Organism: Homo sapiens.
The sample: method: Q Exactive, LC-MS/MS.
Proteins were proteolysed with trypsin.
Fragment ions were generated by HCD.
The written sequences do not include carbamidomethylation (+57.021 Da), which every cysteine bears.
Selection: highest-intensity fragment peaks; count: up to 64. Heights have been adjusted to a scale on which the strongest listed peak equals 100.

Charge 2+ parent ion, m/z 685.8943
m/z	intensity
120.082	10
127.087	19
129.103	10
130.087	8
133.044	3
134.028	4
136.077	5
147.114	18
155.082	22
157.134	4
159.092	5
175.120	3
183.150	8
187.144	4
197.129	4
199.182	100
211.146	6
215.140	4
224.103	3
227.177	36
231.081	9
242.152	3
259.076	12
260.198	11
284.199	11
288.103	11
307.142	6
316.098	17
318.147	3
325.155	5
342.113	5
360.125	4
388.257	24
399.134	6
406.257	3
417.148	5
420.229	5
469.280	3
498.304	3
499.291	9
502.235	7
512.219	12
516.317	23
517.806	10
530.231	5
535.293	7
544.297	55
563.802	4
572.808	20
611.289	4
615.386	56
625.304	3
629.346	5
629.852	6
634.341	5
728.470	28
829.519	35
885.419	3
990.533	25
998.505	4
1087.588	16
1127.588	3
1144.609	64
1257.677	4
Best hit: ILGPCTIVQ[+0.9840]GALK
Assignment confidence: 99%
Modified residues: deamidation on Q9; Molecular formula: C61H107N15O18S; Precursor error: +7.4 ppm; Backbone bonds with an ion: 7 of 12; Protein match: Tyrosine aminotransferase (TAT, P17735); Precursor neutral mass: 1369.774 Da; Residues whose order the peaks leave open: C5-Q9, G10-A11
Matched peaks:
120.082	10	unassigned
127.087	19	internal GP-CO
129.103	10	y1-H2O
130.087	8	y1-NH3
133.044	3	imm(C(cam))
134.028	4	unassigned
136.077	5	unassigned
147.114	18	y1
155.082	22	internal GP
157.134	4	unassigned
159.092	5	unassigned
175.120	3	unassigned
183.150	8	unassigned
187.144	4	internal TI-CO
197.129	4	internal TI-H2O
199.182	100	a2
211.146	6	unassigned
215.140	4	internal TI
224.103	3	unassigned
227.177	36	b2
231.081	9	unassigned
242.152	3	internal GAL
259.076	12	unassigned
260.198	11	y2
284.199	11	b3
288.103	11	unassigned
307.142	6	unassigned
316.098	17	unassigned
318.147	3	unassigned
325.155	5	unassigned
342.113	5	unassigned
360.125	4	unassigned
388.257	24	y4
399.134	6	unassigned
406.257	3	unassigned
417.148	5	unassigned
420.229	5	unassigned
469.280	3	unassigned
498.304	3	unassigned
499.291	9	unassigned
502.235	7	unassigned
512.219	12	unassigned
516.317	23	unassigned
517.806	10	unassigned
530.231	5	unassigned
535.293	7	y10-H2O^2
544.297	55	y10^2
563.802	4	y11-H2O^2
572.808	20	y11^2
611.289	4	unassigned
615.386	56	unassigned
625.304	3	unassigned
629.346	5	y12^2
629.852	6	y12^2 isotope
634.341	5	unassigned
728.470	28	unassigned
829.519	35	unassigned
885.419	3	unassigned
990.533	25	y9
998.505	4	unassigned
1087.588	16	y10
1127.588	3	y11-NH3
1144.609	64	y11
1257.677	4	unassigned